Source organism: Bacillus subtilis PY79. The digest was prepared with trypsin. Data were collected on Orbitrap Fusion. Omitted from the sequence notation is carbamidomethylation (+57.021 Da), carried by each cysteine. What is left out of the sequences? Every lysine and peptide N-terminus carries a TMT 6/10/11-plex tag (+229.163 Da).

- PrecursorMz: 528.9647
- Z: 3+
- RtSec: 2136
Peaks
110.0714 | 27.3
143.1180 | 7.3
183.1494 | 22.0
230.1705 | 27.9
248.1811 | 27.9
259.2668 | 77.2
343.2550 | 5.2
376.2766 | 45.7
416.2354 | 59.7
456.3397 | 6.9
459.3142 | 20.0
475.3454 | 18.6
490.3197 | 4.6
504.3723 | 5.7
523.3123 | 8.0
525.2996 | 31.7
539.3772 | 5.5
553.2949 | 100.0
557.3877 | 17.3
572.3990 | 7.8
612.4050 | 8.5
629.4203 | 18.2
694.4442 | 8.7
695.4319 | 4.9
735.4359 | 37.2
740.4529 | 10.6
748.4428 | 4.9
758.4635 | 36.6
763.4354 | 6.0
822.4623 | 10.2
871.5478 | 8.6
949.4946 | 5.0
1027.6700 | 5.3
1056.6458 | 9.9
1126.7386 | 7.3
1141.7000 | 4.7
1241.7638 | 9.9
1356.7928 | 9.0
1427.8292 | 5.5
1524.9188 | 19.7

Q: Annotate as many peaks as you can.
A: 376.2766 -> y1 +K | 523.3123 -> y2 +M[+15.9949] | 822.4623 -> y5 +Q[+0.9840]GL | 416.2354 -> b2 +AD | 553.2949 -> b3 +H | 763.4354 -> b5 +PI | 949.4946 -> b7 +Q[+0.9840]G | 459.3142 -> y2-CH4SO | 572.3990 -> y3-CH4SO | 629.4203 -> y4-CH4SO | 758.4635 -> y5-CH4SO | 871.5478 -> y6-CH4SO | 525.2996 -> a3 | 735.4359 -> a5 | 110.0714 -> immonium H | 230.1705 -> intact tag

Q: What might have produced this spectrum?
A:
* ADHPIQ[+0.9840]GLM[+15.9949]K | high, 98%

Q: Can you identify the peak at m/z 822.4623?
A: That peak, m/z 822.4623, is y5: the last 5 residues (QGLMK), charge 1+.